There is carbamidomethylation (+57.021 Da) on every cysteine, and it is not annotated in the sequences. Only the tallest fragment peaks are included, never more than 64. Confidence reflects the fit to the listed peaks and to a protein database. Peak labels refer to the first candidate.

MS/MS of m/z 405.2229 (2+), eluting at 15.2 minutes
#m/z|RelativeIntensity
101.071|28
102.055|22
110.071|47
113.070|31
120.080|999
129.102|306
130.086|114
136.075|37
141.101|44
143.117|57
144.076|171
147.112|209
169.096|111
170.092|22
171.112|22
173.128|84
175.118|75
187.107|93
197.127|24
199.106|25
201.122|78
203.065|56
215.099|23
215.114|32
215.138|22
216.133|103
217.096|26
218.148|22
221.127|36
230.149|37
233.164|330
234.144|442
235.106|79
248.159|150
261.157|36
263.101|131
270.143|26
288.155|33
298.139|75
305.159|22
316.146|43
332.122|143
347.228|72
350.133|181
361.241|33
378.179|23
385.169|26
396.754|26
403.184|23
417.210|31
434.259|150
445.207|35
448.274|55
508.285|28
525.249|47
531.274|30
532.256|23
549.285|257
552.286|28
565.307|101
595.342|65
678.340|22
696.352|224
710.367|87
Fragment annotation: imm. F = 120.080, y1-H2O = 129.102, y1-NH3 = 130.086, y1 = 147.112, int(SL-CO) = 173.128, int(SL) = 201.122, int(DS) = 203.065, y2-H2O = 216.133, a2 = 233.164, y2 = 234.144, int(FD-CO) = 235.106, b2 = 261.157, int(FD) = 263.101, int(SLS-H2O) = 270.143, int(SLS) = 288.155, int(FDS-H2O) = 332.122, y3 = 347.228, int(FDS) = 350.133, int(DSLS) = 403.184, y4 = 434.259, b4-H2O = 445.207, y5-H2O = 531.274, y5-NH3 = 532.256, y5 = 549.285, y6-H2O = 678.340, y6 = 696.352
Ranking:
1. LFDSLSK [high]
Modified residues: none; Elemental formula: C37H60N8O12; Calculated monoisotopic mass: 808.4331 Da; Share of listed intensity explained: 69%; Bond coverage: 6 of 6; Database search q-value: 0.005; Measured neutral mass: 808.431 Da; Stretches of unproven order: none

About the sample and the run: Proteolytic enzyme: trypsin. Peptides were fragmented with HCD and the spectra were recorded on Q Exactive HF.